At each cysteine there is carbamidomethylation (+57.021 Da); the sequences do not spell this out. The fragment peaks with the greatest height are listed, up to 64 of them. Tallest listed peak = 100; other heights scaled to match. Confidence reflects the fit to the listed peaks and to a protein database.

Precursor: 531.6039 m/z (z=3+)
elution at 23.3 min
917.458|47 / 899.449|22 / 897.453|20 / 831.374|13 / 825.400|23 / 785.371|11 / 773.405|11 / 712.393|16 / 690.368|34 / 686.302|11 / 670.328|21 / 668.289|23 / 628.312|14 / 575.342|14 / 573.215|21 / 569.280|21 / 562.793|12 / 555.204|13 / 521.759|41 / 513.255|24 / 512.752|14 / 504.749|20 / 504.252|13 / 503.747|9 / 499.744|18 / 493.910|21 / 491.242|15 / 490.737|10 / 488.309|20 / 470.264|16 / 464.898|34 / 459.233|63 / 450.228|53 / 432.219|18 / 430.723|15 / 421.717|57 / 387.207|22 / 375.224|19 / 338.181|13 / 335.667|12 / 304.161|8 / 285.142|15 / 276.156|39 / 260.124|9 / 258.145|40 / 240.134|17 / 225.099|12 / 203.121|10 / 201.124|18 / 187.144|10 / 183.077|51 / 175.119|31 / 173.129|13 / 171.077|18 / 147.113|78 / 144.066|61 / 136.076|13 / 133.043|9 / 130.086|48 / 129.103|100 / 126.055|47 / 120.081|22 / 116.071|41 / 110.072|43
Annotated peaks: imm. H 110.07 | a2 173.13 | y1 175.12 | b2 201.12 | y4++ 285.14 | y2 304.16 | y5++ 335.67 | b3 338.18 | y3 432.22 | y12+++ 464.90 | y13+++ 493.91 | b10-NH3++ 504.25 | y9-NH3++ 504.75 | y9++ 513.26 | y10++ 562.79 | y4 569.28 | y11++ 628.31 | y5 670.33 | y8 897.45
Call: ISHMVQGGLTHQER - 99%
Elemental formula: C66H109N23O21S
Precursor error: +0.6 ppm
Matched intensity: 23%
Backbone bonds with an ion: 11 of 13
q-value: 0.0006
Protein match: pyruvate dehydrogenase (NADP(+)) (GL50803_00114609, E2RTZ1)
Cleavage: one end was not made by the enzyme

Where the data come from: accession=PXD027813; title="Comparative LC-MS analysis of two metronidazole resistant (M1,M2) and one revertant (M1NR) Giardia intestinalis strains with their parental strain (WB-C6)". Sample source (organism): Giardia lamblia ATCC 50803. Sample details: material: trophozoite cells; medium: TYI-S-33; strain: WB-C6; genotype: parental, metronidazole sensitive. The digest was prepared with trypsin. Instrument and fragmentation method: Q Exactive Plus, HCD.